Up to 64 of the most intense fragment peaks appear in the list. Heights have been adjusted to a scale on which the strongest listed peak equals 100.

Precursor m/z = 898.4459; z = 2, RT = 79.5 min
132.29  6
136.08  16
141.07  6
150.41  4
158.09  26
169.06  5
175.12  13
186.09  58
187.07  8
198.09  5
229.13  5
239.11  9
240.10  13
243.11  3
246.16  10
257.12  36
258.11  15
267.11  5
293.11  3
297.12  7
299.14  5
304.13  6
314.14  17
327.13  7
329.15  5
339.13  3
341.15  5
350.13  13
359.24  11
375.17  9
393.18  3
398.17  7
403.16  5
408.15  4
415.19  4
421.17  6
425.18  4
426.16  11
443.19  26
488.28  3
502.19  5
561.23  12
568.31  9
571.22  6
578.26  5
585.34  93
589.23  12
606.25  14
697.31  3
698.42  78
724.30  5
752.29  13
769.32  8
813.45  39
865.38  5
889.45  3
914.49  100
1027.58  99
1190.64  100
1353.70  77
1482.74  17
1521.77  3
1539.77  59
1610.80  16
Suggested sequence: NAAGEYYLTDIPELAR, 99%
Precursor mass error: -0.9 ppm
Bond coverage: 14 of 15
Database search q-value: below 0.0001
Protein match: Bifunctional protein GlmU (glmU, A1AZN6)
Protein positions: 192-207
Species: Paracoccus denitrificans
Residues the ladder does not order: N1-A2
Peak labels: 136.08: Imm-Y, 158.09: a2, 169.06: b2-17, 175.12: y1, 186.09: b2, 187.07: int. GE, 229.13: a3, 239.11: b3-18, 240.10: b3-17, 246.16: y2, 257.12: b3, 258.11: int. AGE, 293.11: int. EY, 297.12: b4-17, 299.14: int. YY-28, 314.14: b4, 327.13: int. YY, 329.15: int. AAGE, 350.13: int. GEY, 359.24: y3, 415.19: a5, 421.17: int. AGEY, 425.18: b5-18, 426.16: b5-17, 443.19: b5, 488.28: y4, 568.31: y5-17, 578.26: a6, 585.34: y5, 589.23: b6-17, 606.25: b6, 698.42: y6, 752.29: b7-17, 769.32: b7, 813.45: y7, 865.38: b8-17, 889.45: p-18^2, 914.49: y8, 1027.58: y9, 1190.64: y10, 1353.70: y11, 1482.74: y12, 1521.77: y13-18, 1539.77: y13, 1610.80: y14

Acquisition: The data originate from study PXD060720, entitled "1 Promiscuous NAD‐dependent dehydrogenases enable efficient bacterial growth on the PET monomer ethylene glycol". The analysed material came from Paracoccus denitrificans SD1. Sample conditions: material: cells. Proteins were subjected to digestion with trypsin. The instrument in this experiment was Orbitrap Exploris 480; ions were fragmented by HCD.